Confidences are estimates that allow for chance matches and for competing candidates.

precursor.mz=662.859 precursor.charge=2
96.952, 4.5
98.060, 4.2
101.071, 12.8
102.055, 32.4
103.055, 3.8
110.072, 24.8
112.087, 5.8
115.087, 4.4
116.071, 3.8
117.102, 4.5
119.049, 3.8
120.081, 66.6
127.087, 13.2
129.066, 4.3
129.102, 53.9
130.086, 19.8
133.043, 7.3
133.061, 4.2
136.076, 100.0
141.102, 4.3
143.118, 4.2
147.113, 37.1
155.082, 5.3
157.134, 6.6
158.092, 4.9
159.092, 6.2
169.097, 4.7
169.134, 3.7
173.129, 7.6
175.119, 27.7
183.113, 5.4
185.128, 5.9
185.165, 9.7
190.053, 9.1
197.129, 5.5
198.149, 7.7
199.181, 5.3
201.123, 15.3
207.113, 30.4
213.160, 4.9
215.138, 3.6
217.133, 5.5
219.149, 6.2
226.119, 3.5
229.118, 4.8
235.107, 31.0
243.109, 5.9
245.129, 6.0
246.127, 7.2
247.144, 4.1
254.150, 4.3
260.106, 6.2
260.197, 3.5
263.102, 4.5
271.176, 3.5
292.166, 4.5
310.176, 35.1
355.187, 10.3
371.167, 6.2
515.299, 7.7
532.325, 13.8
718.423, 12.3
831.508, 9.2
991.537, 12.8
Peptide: AYVC(cam)LSVPFLR
How sure: 99%
Modifications: carbamidomethylation on C4 | Chemical formula: C62H97N15O15S | Theoretical neutral mass: 1323.7009 Da | Explained intensity: 49% | Bond coverage: 6 of 10 | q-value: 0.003 | Neutral mass: 1323.703 Da | Residues whose order the peaks leave open: A1-Y2, S6-V7, P8-L10
Explained peaks: 112.087 (imm. R-17), 120.081 (imm. F), 133.043 (imm. C(cam)), 136.076 (imm. Y), 158.092 (y1-17), 169.134 (int. VP-28), 173.129 (int. LS-28), 175.119 (y1), 183.113 (int. LS-18), 197.129 (int. VP), 201.123 (int. LS), 207.113 (a2), 217.133 (int. PF-28), 235.107 (b2), 245.129 (int. PF), 260.106 (int. VC(cam)), 271.176 (y2-17), 515.299 (y4-17), 532.325 (y4), 718.423 (y6), 831.508 (y7), 991.537 (y8)

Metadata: The protease used was trypsin. Fragmentation used: HCD.